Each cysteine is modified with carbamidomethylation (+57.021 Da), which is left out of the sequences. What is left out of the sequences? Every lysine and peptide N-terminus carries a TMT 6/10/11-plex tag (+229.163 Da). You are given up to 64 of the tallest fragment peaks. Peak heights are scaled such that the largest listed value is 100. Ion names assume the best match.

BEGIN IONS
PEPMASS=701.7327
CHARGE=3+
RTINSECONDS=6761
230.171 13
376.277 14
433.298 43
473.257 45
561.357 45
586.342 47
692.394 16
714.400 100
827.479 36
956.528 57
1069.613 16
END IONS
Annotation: 376.277 is y1 +K; 433.298 is y2 +G; 561.357 is y3 +Q; 692.394 is y4 +M; 473.257 is b2 +NE; 586.342 is b3 +L; 714.400 is b4 +Q; 827.479 is b5 +I; 956.528 is b6 +E; 1069.613 is b7 +L; 230.171 is intact tag
Hits:
1. NELQIELQTLMQGK, 99%
Formula: C86[13C]8H161N21[15N]2O28S | Calculated mass: 2102.1811 Da | Precursor error: -2.3 ppm | Protein's organism: Danio rerio | Precursor neutral mass: 2102.176 Da | Order taken from the database: N1-E2, Q8-L10

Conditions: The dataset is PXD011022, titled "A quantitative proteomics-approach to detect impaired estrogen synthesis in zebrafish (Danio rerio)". The material is from Danio rerio. Conditions of this sample: material: testis; time: 21 days exposure. Digestion: trypsin. The instrument in this experiment was Q Exactive.